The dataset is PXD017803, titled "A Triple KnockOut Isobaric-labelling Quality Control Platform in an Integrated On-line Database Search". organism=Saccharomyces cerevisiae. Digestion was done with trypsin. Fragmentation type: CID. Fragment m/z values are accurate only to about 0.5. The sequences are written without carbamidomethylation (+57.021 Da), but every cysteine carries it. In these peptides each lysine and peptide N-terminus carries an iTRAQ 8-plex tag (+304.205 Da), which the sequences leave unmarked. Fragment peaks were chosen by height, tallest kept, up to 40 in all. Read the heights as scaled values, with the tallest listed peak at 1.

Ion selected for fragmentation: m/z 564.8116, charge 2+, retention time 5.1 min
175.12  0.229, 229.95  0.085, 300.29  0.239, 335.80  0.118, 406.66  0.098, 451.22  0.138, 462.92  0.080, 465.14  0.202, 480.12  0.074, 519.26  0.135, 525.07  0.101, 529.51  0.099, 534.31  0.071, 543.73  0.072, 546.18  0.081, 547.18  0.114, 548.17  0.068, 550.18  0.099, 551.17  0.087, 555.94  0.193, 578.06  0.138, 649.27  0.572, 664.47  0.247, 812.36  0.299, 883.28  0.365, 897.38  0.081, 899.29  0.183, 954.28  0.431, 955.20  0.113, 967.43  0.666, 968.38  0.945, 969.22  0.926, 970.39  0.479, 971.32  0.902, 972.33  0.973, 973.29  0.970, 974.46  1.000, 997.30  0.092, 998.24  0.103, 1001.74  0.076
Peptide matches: {"CIAYAAR": "almost certain"}
Elemental formula: C42[13C]7H81N14[15N]O13S
Theoretical neutral mass: 1127.6064 Da
Error: +2.0 ppm
Matched intensity: 25%
Order not shown by the fragments: none
Ion assignments: 175.12 is y1 | 480.12 is y4 | 664.47 is y6 | 465.14 is b1 | 578.06 is b2 | 649.27 is b3 | 812.36 is b4 | 883.28 is b5 | 954.28 is b6 | 534.31 is y5-NH3 | 550.18 is a2 | 555.94 is precursor-H2O++ | 955.20 is b6 M+1